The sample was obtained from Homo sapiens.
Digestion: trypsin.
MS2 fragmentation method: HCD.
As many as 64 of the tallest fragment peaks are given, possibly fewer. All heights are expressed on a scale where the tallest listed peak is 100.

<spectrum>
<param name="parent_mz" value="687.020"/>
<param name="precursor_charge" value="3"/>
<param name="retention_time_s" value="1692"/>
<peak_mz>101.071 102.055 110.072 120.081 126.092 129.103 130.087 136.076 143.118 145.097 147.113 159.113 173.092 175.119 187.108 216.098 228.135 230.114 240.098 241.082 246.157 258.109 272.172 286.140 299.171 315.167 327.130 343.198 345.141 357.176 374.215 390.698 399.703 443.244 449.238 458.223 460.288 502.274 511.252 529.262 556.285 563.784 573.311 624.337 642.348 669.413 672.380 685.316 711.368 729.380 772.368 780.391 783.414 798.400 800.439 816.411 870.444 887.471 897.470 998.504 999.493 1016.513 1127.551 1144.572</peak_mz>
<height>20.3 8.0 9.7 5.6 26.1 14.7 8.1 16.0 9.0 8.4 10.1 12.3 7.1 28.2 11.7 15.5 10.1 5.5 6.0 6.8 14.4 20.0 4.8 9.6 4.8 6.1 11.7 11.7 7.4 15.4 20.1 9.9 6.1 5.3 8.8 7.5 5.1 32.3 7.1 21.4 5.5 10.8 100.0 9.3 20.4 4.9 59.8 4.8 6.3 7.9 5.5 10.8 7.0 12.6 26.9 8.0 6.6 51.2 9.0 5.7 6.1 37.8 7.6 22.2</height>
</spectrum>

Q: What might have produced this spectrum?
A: [+42.0106]-TAKDALSSVQESQVAQQAR, firm, 98%

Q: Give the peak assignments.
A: [(101.071, "immonium Q"), (102.055, "immonium E"), (175.119, "y1"), (187.108, "a2"), (216.098, "internal SQ"), (228.135, "internal VQ"), (230.114, "internal QE-CO"), (240.098, "internal QE-H2O"), (246.157, "y2"), (258.109, "internal QE"), (299.171, "internal QVA"), (315.167, "internal AKD"), (327.130, "internal QES-H2O"), (343.198, "b3"), (345.141, "internal QES"), (357.176, "internal VQE"), (374.215, "y3"), (399.703, "b8-H2O++"), (449.238, "b9-H2O++"), (458.223, "b4"), (502.274, "y4"), (511.252, "b5-H2O"), (529.262, "b5"), (556.285, "y5-NH3"), (563.784, "y10-H2O++"), (573.311, "y5"), (624.337, "b6-H2O"), (642.348, "b6"), (672.380, "y6"), (711.368, "b7-H2O"), (729.380, "b7"), (783.414, "y7-NH3"), (798.400, "b8-H2O"), (800.439, "y7"), (816.411, "b8"), (870.444, "y8-NH3"), (887.471, "y8"), (897.470, "b9-H2O"), (998.504, "y9-H2O"), (999.493, "y9-NH3"), (1016.513, "y9"), (1127.551, "y10-NH3"), (1144.572, "y10")]